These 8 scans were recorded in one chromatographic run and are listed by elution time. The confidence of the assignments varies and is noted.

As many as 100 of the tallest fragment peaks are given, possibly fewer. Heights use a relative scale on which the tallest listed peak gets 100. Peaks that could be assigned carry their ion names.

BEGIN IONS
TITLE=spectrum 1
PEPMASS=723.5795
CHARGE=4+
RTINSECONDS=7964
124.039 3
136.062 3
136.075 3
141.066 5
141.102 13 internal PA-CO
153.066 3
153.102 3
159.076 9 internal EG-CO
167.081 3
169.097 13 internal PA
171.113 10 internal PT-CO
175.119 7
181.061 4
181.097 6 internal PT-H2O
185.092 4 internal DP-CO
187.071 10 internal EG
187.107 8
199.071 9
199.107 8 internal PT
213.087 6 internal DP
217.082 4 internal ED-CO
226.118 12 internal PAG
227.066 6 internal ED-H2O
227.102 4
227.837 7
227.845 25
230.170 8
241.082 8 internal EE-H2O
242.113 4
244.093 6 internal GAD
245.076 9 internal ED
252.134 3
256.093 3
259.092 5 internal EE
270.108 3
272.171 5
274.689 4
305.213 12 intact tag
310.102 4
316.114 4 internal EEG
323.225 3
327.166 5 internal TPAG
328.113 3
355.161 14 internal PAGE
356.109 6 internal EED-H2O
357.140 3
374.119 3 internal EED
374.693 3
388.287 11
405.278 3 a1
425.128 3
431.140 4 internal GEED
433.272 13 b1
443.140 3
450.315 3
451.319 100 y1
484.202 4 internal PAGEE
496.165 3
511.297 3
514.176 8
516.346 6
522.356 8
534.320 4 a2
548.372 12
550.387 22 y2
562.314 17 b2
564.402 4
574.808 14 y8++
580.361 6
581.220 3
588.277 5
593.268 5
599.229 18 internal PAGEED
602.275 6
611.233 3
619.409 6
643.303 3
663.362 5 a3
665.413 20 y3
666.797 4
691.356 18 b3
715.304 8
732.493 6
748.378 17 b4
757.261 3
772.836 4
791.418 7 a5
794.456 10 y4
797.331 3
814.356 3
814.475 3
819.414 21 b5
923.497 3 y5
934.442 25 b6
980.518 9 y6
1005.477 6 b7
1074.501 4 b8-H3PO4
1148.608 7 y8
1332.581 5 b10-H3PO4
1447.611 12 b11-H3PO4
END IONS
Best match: [TMTpro]-QEEGADAS[Phospho]EEDPTPAGEEDVK[TMTpro]
Assignment confidence: secure, 99%

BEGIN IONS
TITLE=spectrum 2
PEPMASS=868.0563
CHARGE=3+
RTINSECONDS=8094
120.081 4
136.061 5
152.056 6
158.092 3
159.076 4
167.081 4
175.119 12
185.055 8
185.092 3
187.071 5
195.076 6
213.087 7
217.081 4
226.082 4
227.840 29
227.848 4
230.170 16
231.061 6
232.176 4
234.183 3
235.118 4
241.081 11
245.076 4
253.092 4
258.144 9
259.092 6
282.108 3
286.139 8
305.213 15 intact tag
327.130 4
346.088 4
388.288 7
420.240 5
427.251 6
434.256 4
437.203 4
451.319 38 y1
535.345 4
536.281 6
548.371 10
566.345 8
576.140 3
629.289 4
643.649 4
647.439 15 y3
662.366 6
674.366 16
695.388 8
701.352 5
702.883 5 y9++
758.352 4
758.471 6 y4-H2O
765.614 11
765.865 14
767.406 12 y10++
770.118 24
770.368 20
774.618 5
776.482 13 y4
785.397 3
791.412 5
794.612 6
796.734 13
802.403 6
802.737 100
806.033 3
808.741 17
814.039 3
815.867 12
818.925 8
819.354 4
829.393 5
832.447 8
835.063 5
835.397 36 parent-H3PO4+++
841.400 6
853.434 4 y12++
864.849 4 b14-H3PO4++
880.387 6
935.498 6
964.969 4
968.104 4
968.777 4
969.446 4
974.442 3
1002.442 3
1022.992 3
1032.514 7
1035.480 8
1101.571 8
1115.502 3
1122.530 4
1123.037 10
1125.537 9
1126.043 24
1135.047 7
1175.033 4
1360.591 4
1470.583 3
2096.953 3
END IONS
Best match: [TMTpro]-GSGGS[Phospho]S[Phospho]GDELREDDEPVK[TMTpro]
Assignment confidence: uncertain, 45%
Also possible: [TMTpro]-GS[Phospho]GGSS[Phospho]GDELREDDEPVK[TMTpro] (outside chance, 25%); [TMTpro]-GS[Phospho]GGS[Phospho]SGDELREDDEPVK[TMTpro] (outside chance, 20%)

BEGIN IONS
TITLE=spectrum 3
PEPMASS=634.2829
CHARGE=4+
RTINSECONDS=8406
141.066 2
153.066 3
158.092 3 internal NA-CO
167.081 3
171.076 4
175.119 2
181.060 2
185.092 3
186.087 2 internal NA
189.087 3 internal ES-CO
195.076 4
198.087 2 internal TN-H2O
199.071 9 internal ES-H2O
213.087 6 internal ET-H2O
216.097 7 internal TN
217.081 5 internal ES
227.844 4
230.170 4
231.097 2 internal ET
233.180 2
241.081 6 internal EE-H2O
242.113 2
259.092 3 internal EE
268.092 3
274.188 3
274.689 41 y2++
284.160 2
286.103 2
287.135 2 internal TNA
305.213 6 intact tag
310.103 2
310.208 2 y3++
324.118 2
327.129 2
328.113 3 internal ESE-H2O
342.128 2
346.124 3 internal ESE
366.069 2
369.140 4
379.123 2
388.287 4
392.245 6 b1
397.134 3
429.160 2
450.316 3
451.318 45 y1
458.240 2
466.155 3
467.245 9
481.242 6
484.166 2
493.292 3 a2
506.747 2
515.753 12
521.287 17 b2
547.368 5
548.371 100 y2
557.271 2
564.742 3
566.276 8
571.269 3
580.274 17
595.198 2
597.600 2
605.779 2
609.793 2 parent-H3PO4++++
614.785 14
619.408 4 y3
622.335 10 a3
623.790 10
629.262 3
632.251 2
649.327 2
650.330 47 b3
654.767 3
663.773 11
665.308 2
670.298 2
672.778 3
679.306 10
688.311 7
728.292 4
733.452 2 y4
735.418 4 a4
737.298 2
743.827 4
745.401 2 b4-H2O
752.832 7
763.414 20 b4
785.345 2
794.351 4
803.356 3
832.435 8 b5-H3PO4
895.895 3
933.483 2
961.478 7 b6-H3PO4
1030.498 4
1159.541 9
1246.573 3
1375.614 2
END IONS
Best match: [TMTpro]-SEEIS[Phospho]ES[Phospho]ESEETNAPK[TMTpro]
Assignment confidence: probable, 95%

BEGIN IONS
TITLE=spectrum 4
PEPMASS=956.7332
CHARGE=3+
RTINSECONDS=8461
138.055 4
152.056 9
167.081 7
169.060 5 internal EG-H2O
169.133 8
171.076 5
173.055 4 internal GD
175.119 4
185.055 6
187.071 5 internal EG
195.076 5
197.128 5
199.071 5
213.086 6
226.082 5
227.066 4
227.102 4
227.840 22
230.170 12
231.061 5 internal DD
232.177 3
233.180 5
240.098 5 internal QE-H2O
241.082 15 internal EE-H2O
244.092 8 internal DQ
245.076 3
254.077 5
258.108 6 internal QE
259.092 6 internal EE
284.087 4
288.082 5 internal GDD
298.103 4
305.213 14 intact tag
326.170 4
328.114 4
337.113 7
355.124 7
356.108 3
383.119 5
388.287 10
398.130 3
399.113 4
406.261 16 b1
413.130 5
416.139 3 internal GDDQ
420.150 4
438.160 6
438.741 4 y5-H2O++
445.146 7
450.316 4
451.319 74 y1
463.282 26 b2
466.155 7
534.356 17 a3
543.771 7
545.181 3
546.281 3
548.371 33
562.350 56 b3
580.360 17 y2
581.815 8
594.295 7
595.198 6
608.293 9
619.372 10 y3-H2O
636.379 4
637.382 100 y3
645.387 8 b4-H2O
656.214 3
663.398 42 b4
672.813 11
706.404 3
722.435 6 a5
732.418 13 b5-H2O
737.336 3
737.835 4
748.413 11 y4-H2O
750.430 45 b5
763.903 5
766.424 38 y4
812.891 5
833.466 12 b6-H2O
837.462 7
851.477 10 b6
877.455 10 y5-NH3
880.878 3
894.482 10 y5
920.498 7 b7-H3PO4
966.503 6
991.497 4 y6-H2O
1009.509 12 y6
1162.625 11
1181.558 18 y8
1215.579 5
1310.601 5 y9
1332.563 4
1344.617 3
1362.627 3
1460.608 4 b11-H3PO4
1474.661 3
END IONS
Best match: [TMTpro]-TGVTSTS[Phospho]DS[Phospho]EEEGDDQEGEK[TMTpro]
Assignment confidence: secure, 98%

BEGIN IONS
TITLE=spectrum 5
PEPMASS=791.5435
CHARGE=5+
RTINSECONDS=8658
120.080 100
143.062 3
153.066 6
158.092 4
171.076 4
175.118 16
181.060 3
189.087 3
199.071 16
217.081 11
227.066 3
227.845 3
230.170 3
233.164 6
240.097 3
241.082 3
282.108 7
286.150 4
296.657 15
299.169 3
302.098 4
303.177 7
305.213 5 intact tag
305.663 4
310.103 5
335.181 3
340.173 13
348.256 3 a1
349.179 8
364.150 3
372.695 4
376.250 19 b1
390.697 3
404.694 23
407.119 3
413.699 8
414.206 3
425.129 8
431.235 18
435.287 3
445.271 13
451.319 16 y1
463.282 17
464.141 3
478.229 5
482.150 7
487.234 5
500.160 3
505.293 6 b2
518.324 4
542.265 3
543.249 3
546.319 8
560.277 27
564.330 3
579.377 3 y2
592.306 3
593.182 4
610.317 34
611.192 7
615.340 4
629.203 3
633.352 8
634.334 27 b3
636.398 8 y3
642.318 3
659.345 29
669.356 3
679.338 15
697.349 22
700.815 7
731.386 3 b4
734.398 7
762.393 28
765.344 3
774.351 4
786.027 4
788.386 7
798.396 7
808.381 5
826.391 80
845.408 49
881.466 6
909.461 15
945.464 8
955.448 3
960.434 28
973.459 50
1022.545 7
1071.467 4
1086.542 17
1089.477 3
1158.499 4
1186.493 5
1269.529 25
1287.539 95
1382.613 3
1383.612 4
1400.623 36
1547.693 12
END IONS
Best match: [TMTpro]-AEEPPS[Phospho]QLDQDTQVQDM[Oxidation]DEGSDDEEEGQK[TMTpro]
Assignment confidence: uncertain, 60%
Also possible: [TMTpro]-AEEPPSQLDQDTQVQDM[Oxidation]DEGS[Phospho]DDEEEGQK[TMTpro] (outside chance, 20%); [TMTpro]-AEEPPSQLDQDT[Phospho]QVQDM[Oxidation]DEGSDDEEEGQK[TMTpro] (outside chance, 5%)

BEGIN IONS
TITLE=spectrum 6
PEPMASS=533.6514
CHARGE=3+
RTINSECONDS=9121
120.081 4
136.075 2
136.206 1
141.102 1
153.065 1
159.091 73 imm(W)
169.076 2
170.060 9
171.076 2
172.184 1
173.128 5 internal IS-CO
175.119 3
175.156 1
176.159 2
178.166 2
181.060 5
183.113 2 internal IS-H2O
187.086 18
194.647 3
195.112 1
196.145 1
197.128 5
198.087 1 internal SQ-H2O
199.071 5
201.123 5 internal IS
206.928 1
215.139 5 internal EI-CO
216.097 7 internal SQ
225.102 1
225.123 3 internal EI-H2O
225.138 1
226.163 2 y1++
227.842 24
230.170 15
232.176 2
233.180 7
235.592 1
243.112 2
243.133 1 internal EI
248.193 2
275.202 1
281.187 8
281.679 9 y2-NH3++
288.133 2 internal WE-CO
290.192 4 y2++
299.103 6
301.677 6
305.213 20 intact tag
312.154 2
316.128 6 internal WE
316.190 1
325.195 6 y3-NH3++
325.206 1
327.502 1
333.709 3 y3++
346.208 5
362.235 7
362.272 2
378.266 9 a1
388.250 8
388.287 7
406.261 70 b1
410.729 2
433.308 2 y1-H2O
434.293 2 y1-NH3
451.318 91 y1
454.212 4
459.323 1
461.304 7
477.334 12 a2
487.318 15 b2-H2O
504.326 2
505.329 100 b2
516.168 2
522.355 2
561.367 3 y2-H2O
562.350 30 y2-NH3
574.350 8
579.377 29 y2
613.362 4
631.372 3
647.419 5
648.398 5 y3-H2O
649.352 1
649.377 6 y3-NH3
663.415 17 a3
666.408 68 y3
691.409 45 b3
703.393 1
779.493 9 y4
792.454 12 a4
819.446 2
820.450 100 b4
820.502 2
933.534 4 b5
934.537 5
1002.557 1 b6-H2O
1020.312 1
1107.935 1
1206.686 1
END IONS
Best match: [TMTpro]-TVWEISQK[TMTpro]
Assignment confidence: secure, 99%

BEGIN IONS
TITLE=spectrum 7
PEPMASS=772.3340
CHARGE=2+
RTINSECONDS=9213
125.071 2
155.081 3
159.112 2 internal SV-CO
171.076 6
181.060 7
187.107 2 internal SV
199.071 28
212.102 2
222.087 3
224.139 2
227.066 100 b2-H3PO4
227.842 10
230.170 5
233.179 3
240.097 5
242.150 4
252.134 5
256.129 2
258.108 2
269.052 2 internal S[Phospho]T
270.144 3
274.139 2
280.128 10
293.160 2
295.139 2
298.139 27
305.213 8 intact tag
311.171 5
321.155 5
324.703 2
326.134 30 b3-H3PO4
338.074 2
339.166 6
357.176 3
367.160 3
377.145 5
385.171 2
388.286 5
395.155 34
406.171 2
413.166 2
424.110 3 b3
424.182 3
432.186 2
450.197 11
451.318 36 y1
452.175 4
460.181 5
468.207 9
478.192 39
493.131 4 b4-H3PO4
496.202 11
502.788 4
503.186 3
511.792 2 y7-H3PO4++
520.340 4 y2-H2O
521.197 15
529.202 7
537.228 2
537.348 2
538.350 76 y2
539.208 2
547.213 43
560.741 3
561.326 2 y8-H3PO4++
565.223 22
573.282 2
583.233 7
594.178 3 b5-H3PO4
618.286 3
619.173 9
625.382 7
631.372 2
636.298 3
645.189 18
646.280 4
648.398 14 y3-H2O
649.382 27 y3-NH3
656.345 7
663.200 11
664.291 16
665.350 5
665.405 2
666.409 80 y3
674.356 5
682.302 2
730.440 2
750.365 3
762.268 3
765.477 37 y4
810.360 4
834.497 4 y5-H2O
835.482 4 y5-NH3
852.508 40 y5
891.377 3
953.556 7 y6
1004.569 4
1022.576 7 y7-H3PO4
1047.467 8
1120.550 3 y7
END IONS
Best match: [Acetyl]-S[Phospho]DVS[Phospho]TSVQSK[TMTpro]
Assignment confidence: secure, 98%

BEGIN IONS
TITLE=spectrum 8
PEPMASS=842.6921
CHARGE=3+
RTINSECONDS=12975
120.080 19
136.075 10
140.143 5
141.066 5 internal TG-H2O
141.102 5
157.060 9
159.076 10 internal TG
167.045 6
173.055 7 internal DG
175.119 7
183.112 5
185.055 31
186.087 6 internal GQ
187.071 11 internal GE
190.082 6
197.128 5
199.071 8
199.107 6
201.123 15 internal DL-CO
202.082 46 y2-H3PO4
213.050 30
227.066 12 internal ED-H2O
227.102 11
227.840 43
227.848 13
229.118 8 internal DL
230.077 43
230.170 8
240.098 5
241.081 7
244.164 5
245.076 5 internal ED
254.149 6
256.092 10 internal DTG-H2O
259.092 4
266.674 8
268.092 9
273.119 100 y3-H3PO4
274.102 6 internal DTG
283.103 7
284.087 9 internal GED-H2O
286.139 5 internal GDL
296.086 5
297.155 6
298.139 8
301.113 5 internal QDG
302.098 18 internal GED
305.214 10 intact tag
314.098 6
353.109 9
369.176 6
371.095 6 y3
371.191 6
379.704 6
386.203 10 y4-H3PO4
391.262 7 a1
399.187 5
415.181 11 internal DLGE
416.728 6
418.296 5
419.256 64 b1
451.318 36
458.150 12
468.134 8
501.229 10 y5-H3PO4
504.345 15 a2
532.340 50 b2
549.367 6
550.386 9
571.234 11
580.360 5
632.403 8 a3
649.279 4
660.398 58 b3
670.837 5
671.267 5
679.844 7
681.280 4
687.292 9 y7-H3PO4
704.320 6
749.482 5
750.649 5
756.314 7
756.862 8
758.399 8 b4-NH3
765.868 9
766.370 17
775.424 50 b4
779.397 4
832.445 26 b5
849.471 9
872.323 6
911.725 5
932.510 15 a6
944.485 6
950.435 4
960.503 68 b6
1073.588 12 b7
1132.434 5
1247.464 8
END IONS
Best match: [TMTpro]-NLQDGQIS[Phospho]DTGDLGEDIAS[Phospho]N
Assignment confidence: favoured, 75%
Also possible: [TMTpro]-NLQDGQISDT[Phospho]GDLGEDIAS[Phospho]N (outside chance, 25%)

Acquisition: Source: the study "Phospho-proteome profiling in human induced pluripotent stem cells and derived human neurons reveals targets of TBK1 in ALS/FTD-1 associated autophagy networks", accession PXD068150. The material is from Homo sapiens. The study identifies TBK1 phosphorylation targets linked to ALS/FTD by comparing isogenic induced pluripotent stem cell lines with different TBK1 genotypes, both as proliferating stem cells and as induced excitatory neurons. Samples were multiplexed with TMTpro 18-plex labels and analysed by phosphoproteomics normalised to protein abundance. Conditions of this sample: method: TMTpro 18-plex, Orbitrap HCD MS2. Proteolysis: trypsin. Fragmentation = HCD.